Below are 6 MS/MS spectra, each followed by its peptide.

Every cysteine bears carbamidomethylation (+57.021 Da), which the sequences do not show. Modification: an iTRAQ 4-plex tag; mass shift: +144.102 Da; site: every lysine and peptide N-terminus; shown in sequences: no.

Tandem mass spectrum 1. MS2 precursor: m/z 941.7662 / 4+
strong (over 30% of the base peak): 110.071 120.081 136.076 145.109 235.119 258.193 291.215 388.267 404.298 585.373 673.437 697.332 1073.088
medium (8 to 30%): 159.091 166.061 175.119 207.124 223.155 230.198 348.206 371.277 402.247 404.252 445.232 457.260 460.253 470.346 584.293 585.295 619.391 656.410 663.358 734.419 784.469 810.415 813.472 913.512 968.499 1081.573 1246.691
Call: IIVDAQEATSVPHIYAIGDVAEGRPELTPTAIK isolated at M+1
Certainty: 0.90
Competing matches: -
Matched peaks: 110.071 = imm(H), 136.076 = imm(Y), 145.109 = tag ion, 207.124 = PH-CO internal, 230.198 = a1, 235.119 = PH internal, 258.193 = b1, 291.215 = y1, 348.206 = PHI internal, 371.277 = b2, 404.298 = y2, 470.346 = b3, 585.373 = b4, 656.410 = b5, 673.437 = y5, 784.469 = b6, 813.472 = y14(2+), 913.512 = b7, 1073.088 = y19(2+), 1246.691 = y22(2+)

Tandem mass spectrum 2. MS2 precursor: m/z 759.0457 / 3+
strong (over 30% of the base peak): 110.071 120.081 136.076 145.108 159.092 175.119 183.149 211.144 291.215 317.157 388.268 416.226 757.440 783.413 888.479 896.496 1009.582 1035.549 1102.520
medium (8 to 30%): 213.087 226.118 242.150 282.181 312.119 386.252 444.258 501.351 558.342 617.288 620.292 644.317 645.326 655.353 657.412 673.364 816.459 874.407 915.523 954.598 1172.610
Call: GDVPMTEIDHFMPLLMQR isolated at M+1
Certainty: 0.99
Competing matches: -
Matched peaks: 110.071 = imm(H), 120.081 = imm(F), 145.108 = tag ion, 175.119 = y1, 183.149 = PL-CO internal, 211.144 = PL internal, 317.157 = b2, 416.226 = b3, 620.292 = b10(2+), 644.317 = b5, 645.326 = b5 iso1, 757.440 = y6, 874.407 = b7, 888.479 = y7, 1035.549 = y8, 1102.520 = b9, 1172.610 = y9

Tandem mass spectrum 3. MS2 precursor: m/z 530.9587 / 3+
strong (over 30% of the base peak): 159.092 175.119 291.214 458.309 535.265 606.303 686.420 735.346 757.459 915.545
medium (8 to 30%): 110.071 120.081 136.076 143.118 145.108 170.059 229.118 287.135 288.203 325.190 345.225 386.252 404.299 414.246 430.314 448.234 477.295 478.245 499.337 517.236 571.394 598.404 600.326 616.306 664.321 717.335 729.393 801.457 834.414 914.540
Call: SLLIN[Deamidated]AVEASCIR
Certainty: 0.99
Competing matches: -
Matched peaks: 145.108 = tag ion, 175.119 = y1, 229.118 = IN[Deamidated] internal, 288.203 = y2, 345.225 = b2, 430.314 = a3, 448.234 = y3, 458.309 = b3, 535.265 = y4, 571.394 = b4, 606.303 = y5, 686.420 = b5, 717.335 = y6-H2O, 735.346 = y6, 757.459 = b6, 834.414 = y7

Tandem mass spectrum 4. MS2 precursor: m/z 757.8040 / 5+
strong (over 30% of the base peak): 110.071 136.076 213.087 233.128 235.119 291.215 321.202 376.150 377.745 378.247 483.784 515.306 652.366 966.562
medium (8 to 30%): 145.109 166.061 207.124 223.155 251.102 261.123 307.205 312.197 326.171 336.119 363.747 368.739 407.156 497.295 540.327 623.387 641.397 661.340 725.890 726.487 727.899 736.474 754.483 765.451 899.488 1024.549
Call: KHSLPDLPYDYGALEPHINAQIMQLHHSK
Certainty: 0.90
Competing matches: -
Matched peaks: 110.071 = imm(H), 136.076 = imm(Y), 145.109 = tag ion, 207.124 = PH-CO internal, 213.087 = PD internal, 233.128 = PY-CO internal, 235.119 = PH internal, 261.123 = PY internal, 291.215 = y1, 312.197 = b3-H2O(2+), 321.202 = b3(2+), 326.171 = LPD internal, 336.119 = DYG internal, 368.739 = b4-H2O(2+), 376.150 = PYD internal, 377.745 = b4(2+), 378.247 = y2, 407.156 = DYGA internal, 483.784 = b6(2+), 497.295 = y3-H2O, 515.306 = y3, 540.327 = b7(2+), 623.387 = b3-H2O, 641.397 = b3, 652.366 = y4, 661.340 = PHINAQ internal, 725.890 = y11(2+), 726.487 = a4, 727.899 = b10(2+), 736.474 = b4-H2O, 754.483 = b4, 765.451 = y5, 899.488 = y14(2+), 966.562 = b6, 1024.549 = y7

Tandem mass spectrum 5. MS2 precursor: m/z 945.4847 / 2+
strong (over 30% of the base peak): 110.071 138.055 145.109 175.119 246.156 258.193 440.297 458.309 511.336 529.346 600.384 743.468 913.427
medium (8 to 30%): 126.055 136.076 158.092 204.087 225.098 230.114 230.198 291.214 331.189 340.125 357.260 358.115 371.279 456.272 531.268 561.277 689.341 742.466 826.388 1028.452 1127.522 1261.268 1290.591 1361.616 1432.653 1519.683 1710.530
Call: LLSAAYVDSHQWEAR
Certainty: 0.99
Competing matches: -
Matched peaks: 110.071 = imm(H), 136.076 = imm(Y), 145.109 = tag ion, 158.092 = y1-NH3, 175.119 = y1, 225.098 = SH internal, 230.114 = SAA internal, 230.198 = a1, 246.156 = y2, 258.193 = b1, 340.125 = DSH internal, 371.279 = b2, 440.297 = b3-H2O, 458.309 = b3, 511.336 = b4-H2O, 529.346 = b4, 561.277 = y4, 600.384 = b5, 689.341 = y5, 826.388 = y6, 913.427 = y7, 1028.452 = y8, 1127.522 = y9, 1290.591 = y10, 1361.616 = y11, 1432.653 = y12, 1519.683 = y13

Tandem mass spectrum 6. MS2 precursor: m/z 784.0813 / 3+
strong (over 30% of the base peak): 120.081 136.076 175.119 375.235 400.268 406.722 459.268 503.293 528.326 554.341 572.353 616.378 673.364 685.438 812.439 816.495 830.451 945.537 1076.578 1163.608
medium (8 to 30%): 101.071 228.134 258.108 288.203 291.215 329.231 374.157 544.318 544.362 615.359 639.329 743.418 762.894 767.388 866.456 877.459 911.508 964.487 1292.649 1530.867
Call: AIAQSQSVQESMESLLQSIR isolated at M+1
Certainty: 0.99
Competing matches: -
Matched peaks: 101.071 = imm(Q), 175.119 = y1, 228.134 = VQ internal, 258.108 = QE internal, 288.203 = y2, 329.231 = b2, 375.235 = y3, 400.268 = b3, 503.293 = y4, 528.326 = b4, 615.359 = b5, 616.378 = y5, 743.418 = b6, 812.439 = b7-H2O, 816.495 = y7, 830.451 = b7, 911.508 = b8-H2O, 945.537 = y8, 1076.578 = y9, 1163.608 = y10, 1292.649 = y11

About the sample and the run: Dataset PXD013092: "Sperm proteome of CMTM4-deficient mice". The sample comes from Mus musculus. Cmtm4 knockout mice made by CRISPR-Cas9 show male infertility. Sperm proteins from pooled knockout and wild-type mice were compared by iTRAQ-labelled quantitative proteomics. Recorded for this sample: material: sperm; itraq mix: Cmtm4 knockout and wild type. Proteins were subjected to digestion with trypsin. The measurements were made on Q Exactive.